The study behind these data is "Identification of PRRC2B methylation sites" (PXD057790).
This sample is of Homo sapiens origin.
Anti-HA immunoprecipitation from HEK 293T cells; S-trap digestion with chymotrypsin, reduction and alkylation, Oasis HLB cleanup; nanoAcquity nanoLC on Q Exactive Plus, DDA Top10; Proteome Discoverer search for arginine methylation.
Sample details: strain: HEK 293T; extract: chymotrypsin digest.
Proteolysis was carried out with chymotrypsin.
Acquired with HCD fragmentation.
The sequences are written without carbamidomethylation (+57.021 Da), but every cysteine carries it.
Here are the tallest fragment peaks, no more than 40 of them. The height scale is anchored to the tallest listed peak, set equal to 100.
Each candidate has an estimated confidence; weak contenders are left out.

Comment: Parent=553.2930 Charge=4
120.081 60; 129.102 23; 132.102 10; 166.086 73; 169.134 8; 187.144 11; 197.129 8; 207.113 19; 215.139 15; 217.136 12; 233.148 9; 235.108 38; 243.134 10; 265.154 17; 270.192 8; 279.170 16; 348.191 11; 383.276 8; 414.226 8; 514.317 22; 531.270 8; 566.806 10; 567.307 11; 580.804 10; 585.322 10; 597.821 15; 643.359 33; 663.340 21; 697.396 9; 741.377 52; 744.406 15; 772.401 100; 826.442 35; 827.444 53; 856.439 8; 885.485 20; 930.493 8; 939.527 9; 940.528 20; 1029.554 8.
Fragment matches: imm. F = 120.081 | y1 = 166.086 | internal-TI-CO = 187.144 | internal-TI-H2O = 197.129 | internal-TI = 215.139 | internal-EI = 243.134 | y2 = 265.154 | b2 = 270.192 | b3 = 383.276 | b4 = 514.317 | y10²⁺ = 597.821 | b5 = 643.359 | y11²⁺ = 663.340 | a6 = 744.406 | b6 = 772.401 | b7 = 885.485
Peptide: IRLMEEIMSEKENKTIVF
Estimated probability: 0.99
Modifications: none
Molecular formula: C97H164N24O30S2
Share of listed intensity explained: 52%
Bond coverage: 9 of 17
Measured neutral mass: 2209.143 Da
Order taken from the database: I1-R2, S9-I16